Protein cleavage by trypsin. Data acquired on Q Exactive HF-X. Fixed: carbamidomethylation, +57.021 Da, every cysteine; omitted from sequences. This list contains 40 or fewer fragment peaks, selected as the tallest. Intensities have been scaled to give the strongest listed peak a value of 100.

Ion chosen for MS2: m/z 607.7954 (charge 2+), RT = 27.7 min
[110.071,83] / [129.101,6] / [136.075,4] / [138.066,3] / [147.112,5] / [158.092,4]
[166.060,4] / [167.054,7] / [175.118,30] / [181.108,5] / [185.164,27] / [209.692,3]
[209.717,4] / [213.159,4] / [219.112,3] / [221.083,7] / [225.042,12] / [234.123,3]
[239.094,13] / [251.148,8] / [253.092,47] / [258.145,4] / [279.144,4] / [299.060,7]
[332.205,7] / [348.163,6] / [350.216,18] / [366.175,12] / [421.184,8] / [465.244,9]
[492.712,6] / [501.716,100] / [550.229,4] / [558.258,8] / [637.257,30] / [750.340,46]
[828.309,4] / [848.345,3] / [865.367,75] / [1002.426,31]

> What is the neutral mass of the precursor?
1213.576 Da, where the mass equals 2 times (m/z − 1.00728).

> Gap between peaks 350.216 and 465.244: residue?
With a residue mass of 115.027, aspartate (D) matches the gap of 115.028.

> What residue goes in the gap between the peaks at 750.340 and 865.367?
They sit 115.027 apart, and that matches aspartate (D) (residue mass 115.027).

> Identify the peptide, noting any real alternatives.
VIHDISEMDR
Certainty: 99%

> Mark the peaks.
- imm H, 110.07
- y1-NH3, 158.09
- y1, 175.12
- a2, 185.16
- b2, 213.16
- int IH, 251.15
- int HD, 253.09
- b3-H2O, 332.21
- b3, 350.22
- int IHD, 366.18
- y3, 421.18
- b4, 465.24
- y8-H2O^2, 492.71
- y8^2, 501.72
- y4, 550.23
- y9^2, 558.26
- y5, 637.26
- y6, 750.34
- y7-NH3, 848.35
- y7, 865.37
- y8, 1002.43

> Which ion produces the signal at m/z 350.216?
The ion b3 gives the peak at m/z 350.216; it corresponds to the first 3 residues (VIH), charge 1+.

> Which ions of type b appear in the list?
b2, b3 and b4.